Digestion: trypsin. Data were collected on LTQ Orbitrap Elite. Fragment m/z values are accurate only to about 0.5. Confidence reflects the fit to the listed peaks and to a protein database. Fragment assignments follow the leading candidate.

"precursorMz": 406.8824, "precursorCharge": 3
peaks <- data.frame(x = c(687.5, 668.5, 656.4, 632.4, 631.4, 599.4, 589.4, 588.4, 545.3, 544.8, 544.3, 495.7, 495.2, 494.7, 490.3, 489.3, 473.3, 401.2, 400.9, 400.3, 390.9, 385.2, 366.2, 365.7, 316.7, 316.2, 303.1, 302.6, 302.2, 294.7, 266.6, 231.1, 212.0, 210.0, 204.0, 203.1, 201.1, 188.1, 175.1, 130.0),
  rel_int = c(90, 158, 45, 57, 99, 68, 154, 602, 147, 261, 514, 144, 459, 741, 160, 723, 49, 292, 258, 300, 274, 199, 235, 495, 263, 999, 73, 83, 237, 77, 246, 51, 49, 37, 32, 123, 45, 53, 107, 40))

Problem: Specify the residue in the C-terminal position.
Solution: It is arginine (R).

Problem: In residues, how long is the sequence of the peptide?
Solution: It contains 10 residues.

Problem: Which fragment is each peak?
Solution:
y1 +R: 175.1
y3++ +TV: 188.1
y4 +N: 489.3
y5 +V: 588.4
y5++: 294.7
y6 +V: 687.5
b4++: 266.6
b5 +V: 631.4
b6++ +V: 365.7
b8++ +NT: 473.3
b3-H2O: 385.2
b5++ or b8+++: 316.2
y4 M+1: 490.3
y5 M+1: 589.4

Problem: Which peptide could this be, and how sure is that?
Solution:
1. HQHEVVNTVR: confident, 99%